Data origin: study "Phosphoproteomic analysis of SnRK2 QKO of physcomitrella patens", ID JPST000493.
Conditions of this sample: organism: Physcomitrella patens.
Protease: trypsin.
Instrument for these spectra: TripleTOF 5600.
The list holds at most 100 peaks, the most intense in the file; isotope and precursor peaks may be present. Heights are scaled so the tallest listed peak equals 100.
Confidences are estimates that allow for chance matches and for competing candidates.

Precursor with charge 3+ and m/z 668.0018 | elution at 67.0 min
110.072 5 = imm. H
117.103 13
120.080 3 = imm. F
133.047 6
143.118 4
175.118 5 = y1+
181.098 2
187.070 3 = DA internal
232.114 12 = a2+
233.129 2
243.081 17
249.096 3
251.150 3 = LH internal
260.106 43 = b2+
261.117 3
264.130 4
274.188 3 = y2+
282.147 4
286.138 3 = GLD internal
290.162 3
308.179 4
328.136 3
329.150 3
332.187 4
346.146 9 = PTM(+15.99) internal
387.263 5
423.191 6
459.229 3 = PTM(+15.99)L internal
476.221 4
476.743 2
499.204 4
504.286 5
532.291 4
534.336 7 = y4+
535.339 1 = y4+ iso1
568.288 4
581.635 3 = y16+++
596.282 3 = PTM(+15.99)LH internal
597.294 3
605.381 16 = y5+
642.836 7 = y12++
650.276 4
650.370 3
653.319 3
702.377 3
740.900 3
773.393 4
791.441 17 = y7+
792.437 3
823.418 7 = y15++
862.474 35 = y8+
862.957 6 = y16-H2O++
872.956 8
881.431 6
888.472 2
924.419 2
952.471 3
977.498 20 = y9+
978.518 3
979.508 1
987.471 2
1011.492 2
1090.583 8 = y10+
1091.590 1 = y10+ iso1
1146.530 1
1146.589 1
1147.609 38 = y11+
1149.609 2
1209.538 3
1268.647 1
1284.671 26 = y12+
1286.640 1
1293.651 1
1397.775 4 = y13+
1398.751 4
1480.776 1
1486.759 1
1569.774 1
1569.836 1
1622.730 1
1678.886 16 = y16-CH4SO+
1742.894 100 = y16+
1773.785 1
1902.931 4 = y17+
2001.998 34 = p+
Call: VC(+57.02)PTM(+15.99)LHGLDAGEAFIVR - 0.99
Modified residues: carbamidomethylation on C2 and oxidation on M5; Elemental formula: C87H140N24O26S2; Monoisotopic mass: 2000.9812 Da; Precursor mass error: +1.2 ppm; Share of listed intensity explained: 71%; Backbone bonds with an ion: 14 of 17; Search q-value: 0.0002